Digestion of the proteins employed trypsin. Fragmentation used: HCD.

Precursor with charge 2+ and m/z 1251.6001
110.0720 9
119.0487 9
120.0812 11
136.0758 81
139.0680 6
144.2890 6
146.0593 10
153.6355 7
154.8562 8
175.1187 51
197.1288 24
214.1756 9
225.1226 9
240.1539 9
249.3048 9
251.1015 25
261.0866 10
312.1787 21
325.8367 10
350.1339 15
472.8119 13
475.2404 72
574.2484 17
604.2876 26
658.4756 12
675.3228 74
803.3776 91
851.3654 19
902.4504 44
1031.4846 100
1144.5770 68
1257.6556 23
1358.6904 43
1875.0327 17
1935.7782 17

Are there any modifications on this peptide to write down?
None.

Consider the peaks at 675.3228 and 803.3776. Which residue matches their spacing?
Observed 128.0548, residue mass 128.0586, matched to glutamine (Q).

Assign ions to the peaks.
110.07: immonium H, 120.08: immonium F, 136.08: immonium Y, 175.12: y1, 225.12: b2-H2O, 312.18: y2, 350.13: internal DYA, 475.24: y3, 574.25: b5-H2O, 604.29: y4, 675.32: y5, 803.38: y6, 851.37: b7-H2O, 902.45: y7, 1031.48: y8, 1144.58: y9, 1257.66: y10, 1358.69: y11

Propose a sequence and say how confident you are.
EIDYANYFQTLIEVQAEYHR (confidence 99%)

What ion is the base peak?
m/z 1031.4846, ion y8, the last 8 residues (EVQAEYHR), charge 1+.